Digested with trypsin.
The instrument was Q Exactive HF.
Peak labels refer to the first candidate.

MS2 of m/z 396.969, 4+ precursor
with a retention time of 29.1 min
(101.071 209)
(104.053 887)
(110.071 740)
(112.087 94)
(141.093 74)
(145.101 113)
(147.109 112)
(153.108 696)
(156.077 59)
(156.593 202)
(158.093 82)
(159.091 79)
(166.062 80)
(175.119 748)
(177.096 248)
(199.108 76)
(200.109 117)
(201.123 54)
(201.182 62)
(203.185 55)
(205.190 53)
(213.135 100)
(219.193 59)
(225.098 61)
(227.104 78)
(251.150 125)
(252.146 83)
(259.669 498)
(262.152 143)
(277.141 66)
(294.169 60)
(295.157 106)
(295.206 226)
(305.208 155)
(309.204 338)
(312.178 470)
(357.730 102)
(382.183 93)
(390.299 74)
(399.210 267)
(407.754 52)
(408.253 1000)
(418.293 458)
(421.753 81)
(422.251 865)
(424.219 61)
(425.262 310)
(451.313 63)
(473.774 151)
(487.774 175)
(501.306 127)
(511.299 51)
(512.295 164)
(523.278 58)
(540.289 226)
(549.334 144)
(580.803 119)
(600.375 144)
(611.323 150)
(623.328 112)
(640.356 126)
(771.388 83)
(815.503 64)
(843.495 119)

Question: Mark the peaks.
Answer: 104.053 immonium M; 422.251 b5^2; 175.119 y1; 110.071 immonium H; 259.669 b2^2; 312.178 y2; 309.204 b3^2; 425.262 y3; 540.289 y4; 156.593 y2^2; 487.774 b6^2; 611.323 y5; 600.375 b3-17; 501.306 b2-17; 251.150 int LH; 580.803 b8^2; 843.495 b5; 295.157 y2-17; 357.730 b4^2; 213.135 y3^2; 112.087 immonium R-17; 158.093 y1-17; 227.104 int PE; 199.108 int PE-28; 815.503 a5

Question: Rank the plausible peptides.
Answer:
* (+304.21)-GRVPEMADLHR	confident

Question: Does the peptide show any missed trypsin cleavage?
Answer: 1 found, after R2.

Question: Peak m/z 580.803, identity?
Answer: That peak, m/z 580.803, is b8^2: the first 8 residues (GRVPEMAD), charge 2+.